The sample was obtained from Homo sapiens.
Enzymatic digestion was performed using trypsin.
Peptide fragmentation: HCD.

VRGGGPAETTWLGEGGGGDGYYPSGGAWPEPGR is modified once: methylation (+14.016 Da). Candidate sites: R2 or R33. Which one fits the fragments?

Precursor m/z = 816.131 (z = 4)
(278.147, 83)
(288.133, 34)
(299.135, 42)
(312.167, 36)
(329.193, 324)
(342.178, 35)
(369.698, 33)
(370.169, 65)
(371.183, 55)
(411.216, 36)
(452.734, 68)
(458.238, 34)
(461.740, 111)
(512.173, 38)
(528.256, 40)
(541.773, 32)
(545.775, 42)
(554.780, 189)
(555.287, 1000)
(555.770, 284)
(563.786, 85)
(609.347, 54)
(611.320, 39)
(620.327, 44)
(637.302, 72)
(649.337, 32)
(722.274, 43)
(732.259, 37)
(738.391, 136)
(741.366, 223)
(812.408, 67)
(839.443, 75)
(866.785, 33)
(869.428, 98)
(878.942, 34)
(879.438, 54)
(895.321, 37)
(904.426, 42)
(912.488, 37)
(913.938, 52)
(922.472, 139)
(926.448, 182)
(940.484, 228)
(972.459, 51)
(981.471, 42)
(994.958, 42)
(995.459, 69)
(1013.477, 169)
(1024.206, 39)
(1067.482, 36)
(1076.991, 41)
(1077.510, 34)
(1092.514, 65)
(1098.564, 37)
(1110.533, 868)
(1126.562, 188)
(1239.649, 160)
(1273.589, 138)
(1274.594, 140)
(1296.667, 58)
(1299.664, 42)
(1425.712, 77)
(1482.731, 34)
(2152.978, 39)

Modification site R2, peptide VR[+14.0157]GGGPAETTWLGEGGGGDGYYPSGGAWPEPGR. y3 at 329.193, y5 at 555.287 and y11 at 1110.533 will fit R2 but will not fit R33.

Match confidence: 99%
Peak identities: 329.193 [y3 +PGR] | 458.238 [y4 +E] | 555.287 [y5 +P] | 278.147 [y5++] | 741.366 [y6 +W] | 371.183 [y6++] | 812.408 [y7 +A] | 869.428 [y8 +G] | 926.448 [y9 +G] | 1013.477 [y10 +S] | 1110.533 [y11 +P] | 555.770 [y11++] | 1273.589 [y12 +Y] | 637.302 [y12++] | 609.347 [b7] | 738.391 [b8 +E] | 369.698 [b8++] | 839.443 [b9 +T] | 940.484 [b10 +T] | 1126.562 [b11 +W] | 563.786 [b11++] | 1239.649 [b12 +L] | 620.327 [b12++] | 1296.667 [b13 +G] | 1425.712 [b14 +E] | 1482.731 [b15 +G] | 994.958 [b21++] | 312.167 [y3-NH3] | 1092.514 [y11-H2O] | 411.216 [b9-H2O++] | 922.472 [b10-H2O] | 461.740 [b10-H2O++] | 554.780 [b11-H2O++] | 611.320 [b12-H2O++] | 904.426 [b20-H2O++] | 1067.482 [b22-H2O++] | 912.488 [a10] | 1098.564 [a11] | 288.133 [TW internal] | 299.135 [PSGG internal] | 370.169 [PSGGA internal] | 995.459 [b21++ M+1] | 1274.594 [y12 M+1]